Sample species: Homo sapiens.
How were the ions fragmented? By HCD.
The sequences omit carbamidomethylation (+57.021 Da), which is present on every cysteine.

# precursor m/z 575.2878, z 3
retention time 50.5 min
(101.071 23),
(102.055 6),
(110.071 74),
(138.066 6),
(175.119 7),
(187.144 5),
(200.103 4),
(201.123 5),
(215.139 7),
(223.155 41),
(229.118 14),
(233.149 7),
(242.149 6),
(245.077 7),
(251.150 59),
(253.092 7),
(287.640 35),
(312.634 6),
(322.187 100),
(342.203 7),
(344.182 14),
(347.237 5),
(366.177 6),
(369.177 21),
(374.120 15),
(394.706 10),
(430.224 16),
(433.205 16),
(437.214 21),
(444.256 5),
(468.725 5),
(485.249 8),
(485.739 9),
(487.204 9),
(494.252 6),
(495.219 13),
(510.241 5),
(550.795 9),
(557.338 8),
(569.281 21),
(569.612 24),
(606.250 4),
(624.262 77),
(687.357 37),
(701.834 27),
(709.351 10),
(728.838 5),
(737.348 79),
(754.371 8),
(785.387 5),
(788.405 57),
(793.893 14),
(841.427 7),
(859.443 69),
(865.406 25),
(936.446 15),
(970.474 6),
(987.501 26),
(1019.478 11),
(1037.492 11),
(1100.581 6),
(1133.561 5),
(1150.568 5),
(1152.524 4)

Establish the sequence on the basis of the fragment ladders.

Taking the precursor at m/z 575.2878 with its charge of 3+, we get a neutral mass of 1722.842 Da.

y ladder from the C-terminus, baseline water + proton = 19.018:
y1 175.119: +156.101 = R
y2 322.187: +147.068 = F
y3 437.214: +115.027 = D
y5 687.357: +250.143 = a gap consistent with H + L/I
y6 788.405: +101.048 = T
y7 859.443: +71.038 = A
y8 987.501: +128.058 = Q
y9 1100.581: +113.080 = L/I
From the last y ion to the intact peptide (MH+): 623.27 = a stretch that the mass alone does not identify

The b ions, taken from the N-terminus, build up from a proton (1.007):
b2 251.150: +250.143 = a gap consistent with H + L/I
b3 366.177: +115.027 = D
b4 495.219: +129.042 = E
b5 624.262: +129.043 = E
b6 737.348: +113.086 = L/I
b7 865.406: +128.058 = Q
b8 936.446: +71.040 = A
b9 1037.492: +101.046 = T
b10 1150.568: +113.076 = L/I

The complement of y 437.214 lies 137.07 from b 1150.568: H

Result: <250.143>DEELQATLHDFR, incomplete where a mass is shown. I and L are not distinguished.

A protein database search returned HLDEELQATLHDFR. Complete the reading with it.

The gap of 250.143 is HL, calculated 250.143.
Whole peptide: calculated 1722.833 Da, measured 1722.842.

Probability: 99%
Assigned peaks: 101.071 [imm(Q)], 102.055 [imm(E)], 110.071 [imm(H)], 175.119 [y(1)], 187.144 [TL-CO internal], 200.103 [QA internal], 201.123 [LD-CO internal], 215.139 [TL internal], 223.155 [a(2)], 229.118 [LD internal], 242.149 [LQ internal], 245.077 [DE internal], 251.150 [b(2)], 253.092 [HD internal], 287.640 [y(4)²⁺], 312.634 [b(5)²⁺], 322.187 [y(2)], 344.182 [y(5)²⁺], 366.177 [b(3)], 369.177 [b(6)²⁺], 374.120 [DEE internal], 394.706 [y(6)²⁺], 430.224 [y(7)²⁺], 433.205 [b(7)²⁺], 437.214 [y(3)], 468.725 [b(8)²⁺], 485.249 [y(8)-H2O²⁺], 485.739 [y(8)-NH3²⁺], 487.204 [LDEE internal], 494.252 [y(8)²⁺], 495.219 [b(4)], 510.241 [b(9)-H2O²⁺], 550.795 [y(9)²⁺], 569.281 [p-H2O³⁺], 569.612 [p-NH3³⁺], 606.250 [b(5)-H2O], 624.262 [b(5)], 687.357 [y(5)], 701.834 [b(12)²⁺], 709.351 [a(6)], 728.838 [y(12)-NH3²⁺], 737.348 [b(6)], 785.387 [y(13)-NH3²⁺], 788.405 [y(6)], 793.893 [y(13)²⁺], 841.427 [y(7)-H2O], 859.443 [y(7)], 865.406 [b(7)], 936.446 [b(8)], 970.474 [y(8)-NH3], 987.501 [y(8)], 1019.478 [b(9)-H2O], 1037.492 [b(9)], 1100.581 [y(9)], 1150.568 [b(10)]